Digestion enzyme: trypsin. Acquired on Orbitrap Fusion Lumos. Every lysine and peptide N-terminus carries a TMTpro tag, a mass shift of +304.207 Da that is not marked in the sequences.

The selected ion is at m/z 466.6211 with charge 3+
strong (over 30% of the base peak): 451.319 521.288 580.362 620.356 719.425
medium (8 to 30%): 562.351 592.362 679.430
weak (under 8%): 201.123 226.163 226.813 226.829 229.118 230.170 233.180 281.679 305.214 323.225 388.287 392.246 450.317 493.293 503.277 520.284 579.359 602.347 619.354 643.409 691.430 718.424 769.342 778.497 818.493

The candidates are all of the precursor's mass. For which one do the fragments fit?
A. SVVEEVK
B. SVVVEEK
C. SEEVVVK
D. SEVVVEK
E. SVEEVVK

D

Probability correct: 99%
Matched peaks:
451.319	y1+
226.163	y1++
580.362	y2+
679.430	y3+
778.497	y4+
392.246	b1+
521.288	b2+
620.356	b3+
719.425	b4+
818.493	b5+
562.351	y2-H2O+
281.679	y2-H2O++
503.277	b2-H2O+
602.347	b3-H2O+
493.293	a2+
592.362	a3+
691.430	a4+
201.123	internal EV-CO
229.118	internal EV
305.214	intact tag